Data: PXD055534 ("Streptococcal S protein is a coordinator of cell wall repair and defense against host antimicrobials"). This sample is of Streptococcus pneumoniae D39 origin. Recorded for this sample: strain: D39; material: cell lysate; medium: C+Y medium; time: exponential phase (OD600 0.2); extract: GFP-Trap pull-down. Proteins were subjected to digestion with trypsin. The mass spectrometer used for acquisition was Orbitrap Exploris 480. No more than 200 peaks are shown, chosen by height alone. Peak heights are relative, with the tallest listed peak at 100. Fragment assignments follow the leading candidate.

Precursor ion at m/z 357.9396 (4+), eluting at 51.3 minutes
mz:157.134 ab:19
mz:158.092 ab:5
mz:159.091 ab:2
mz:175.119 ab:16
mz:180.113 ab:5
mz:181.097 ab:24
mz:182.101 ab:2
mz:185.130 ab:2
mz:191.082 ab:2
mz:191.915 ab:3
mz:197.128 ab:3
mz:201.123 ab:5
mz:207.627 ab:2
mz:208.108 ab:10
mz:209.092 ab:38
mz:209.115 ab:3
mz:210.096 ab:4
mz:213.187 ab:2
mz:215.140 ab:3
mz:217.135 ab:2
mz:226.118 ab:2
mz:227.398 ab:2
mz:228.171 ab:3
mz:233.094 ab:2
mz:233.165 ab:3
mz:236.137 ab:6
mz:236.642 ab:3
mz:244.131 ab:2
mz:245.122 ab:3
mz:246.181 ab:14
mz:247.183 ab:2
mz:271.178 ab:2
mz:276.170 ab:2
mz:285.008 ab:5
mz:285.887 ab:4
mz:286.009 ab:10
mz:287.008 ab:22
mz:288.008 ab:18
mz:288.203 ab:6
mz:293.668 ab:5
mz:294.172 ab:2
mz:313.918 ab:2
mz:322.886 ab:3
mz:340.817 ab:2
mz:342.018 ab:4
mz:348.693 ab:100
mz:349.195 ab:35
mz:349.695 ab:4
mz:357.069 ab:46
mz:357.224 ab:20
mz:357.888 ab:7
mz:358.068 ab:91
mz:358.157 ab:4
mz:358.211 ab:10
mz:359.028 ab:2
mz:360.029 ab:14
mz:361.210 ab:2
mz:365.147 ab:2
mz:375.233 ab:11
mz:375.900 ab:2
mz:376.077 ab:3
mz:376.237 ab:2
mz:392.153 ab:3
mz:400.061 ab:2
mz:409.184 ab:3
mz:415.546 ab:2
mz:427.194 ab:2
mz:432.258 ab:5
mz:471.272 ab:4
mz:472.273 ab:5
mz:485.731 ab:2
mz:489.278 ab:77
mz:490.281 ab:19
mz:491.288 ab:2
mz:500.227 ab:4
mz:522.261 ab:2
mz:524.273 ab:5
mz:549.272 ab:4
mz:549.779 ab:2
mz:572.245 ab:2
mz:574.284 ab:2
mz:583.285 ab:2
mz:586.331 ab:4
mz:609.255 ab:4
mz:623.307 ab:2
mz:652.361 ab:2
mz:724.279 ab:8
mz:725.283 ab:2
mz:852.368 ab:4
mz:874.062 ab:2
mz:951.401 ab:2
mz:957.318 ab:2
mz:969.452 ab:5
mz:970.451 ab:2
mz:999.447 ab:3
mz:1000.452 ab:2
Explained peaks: 246.181 [y2 +VK], 361.210 [y3 +D], 524.273 [y4 +Y], 652.361 [y5 +K], 969.452 [y8 +DSD], 549.272 [y9(2+) +K], 415.546 [y10(3+) +F], 185.130 [b2 +AI], 228.171 [y2-H2O], 583.285 [b10-H2O(2+)], 157.134 [a2], 247.183 [y2 iso1], 970.451 [y8 iso1]
Candidate: AIFKDSDKYDVK - fairly high, 90%
Molecular formula: C65H101N15O21; Monoisotopic mass: 1427.7296 Da; Backbone bonds with an ion: 7 of 11; Protein: ABC transporter, substrate-binding protein (SPD_0150, A0A0H2ZR50)